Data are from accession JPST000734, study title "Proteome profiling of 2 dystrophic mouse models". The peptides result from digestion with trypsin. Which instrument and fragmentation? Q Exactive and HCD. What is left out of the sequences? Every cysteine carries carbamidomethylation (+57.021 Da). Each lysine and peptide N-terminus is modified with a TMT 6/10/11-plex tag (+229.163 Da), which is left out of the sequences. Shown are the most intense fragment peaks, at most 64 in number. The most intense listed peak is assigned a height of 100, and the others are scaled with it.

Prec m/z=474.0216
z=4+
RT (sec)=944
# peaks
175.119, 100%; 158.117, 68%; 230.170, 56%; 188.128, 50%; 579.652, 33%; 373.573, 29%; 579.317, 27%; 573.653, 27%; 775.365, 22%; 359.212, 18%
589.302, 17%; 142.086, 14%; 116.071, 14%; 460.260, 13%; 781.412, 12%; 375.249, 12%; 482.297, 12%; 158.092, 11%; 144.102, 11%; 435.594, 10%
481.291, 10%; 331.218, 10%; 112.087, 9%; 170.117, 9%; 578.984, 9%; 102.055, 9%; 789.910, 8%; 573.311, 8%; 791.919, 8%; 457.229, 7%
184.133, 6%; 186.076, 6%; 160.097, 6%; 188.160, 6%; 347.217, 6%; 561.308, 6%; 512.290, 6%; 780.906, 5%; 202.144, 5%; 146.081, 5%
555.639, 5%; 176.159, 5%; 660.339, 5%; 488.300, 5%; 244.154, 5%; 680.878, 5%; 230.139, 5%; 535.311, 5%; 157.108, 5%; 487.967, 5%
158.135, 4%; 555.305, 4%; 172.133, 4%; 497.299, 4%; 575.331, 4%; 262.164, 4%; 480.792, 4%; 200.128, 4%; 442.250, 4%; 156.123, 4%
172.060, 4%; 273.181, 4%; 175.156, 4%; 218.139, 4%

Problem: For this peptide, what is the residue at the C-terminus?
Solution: Arginine [R].

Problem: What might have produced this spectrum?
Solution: {"ETEADKKNDR": 0.99}

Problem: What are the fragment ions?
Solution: 102.055 -> imm(E); 112.087 -> imm(R-NH3); 157.108 -> y1-H2O; 158.092 -> y1-NH3; 175.119 -> y1; 230.170 -> tag ion; 331.218 -> a1; 359.212 -> b1; 373.573 -> y5³⁺; 435.594 -> y7³⁺; 442.250 -> b2-H2O; 460.260 -> b2; 497.299 -> b7³⁺; 512.290 -> y9³⁺; 535.311 -> b8³⁺; 561.308 -> a3; 573.653 -> b9³⁺; 589.302 -> b3; 660.339 -> b4; 775.365 -> b5

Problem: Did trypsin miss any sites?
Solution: Missed after K6 and K7; count 2.

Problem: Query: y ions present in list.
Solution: y1, y5, y7 and y9.

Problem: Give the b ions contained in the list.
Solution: b1, b2, b3, b4, b5, b7, b8 and b9.

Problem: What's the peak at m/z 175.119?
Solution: m/z 175.119 is labelled y1, which refers to the last residue (R), charge 1+.